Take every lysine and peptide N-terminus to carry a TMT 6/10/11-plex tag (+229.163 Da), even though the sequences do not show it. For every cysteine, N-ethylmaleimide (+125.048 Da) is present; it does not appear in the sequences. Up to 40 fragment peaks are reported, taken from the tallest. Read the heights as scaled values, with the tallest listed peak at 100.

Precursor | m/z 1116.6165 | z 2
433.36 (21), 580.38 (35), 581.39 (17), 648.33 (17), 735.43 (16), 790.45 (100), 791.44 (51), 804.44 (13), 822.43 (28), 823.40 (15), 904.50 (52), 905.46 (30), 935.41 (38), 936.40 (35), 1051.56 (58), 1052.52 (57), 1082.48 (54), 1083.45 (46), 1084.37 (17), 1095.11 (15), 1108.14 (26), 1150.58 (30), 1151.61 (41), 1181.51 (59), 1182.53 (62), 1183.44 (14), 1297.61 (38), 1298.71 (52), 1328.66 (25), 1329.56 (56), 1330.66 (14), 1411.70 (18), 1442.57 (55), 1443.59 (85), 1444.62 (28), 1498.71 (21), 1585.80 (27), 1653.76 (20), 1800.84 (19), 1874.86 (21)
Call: ETGMSSLFVFNPIFGK (high)
Mods: only the fixed ones | Theoretical neutral mass: 2231.2066 Da | Matched intensity: 56% | Bonds covered: 10 of 15 | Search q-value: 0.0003 | Source protein: ER membrane protein complex subunit 1 (Emc1, Q8C7X2) | Protein's organism: Mus musculus | Precursor neutral mass: 2231.218 Da | Order taken from the database: E1-M4, P12-I13, G15-K16
Matched peaks: 790.45: y5, 1181.51: b9, 1051.56: y7, 1442.57: b11, 1082.48: b8, 904.50: y6, 791.44: y5 13C, 1083.45: b8 13C, 1297.61: y9, 935.41: b7, 580.38: y3, 1150.58: y8, 905.46: y6 13C, 822.43: b6, 1328.66: b10, 433.36: y2, 581.39: y3 13C, 648.33: b4, 735.43: b5, 823.40: b6 13C, 804.44: b6-H2O

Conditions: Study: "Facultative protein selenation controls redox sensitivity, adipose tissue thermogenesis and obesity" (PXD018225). Derived from Mus musculus. The digestion used trypsin. Instrument: LTQ Orbitrap Velos, CID. Low-resolution MS/MS; allow 0.5 m/z on fragment masses.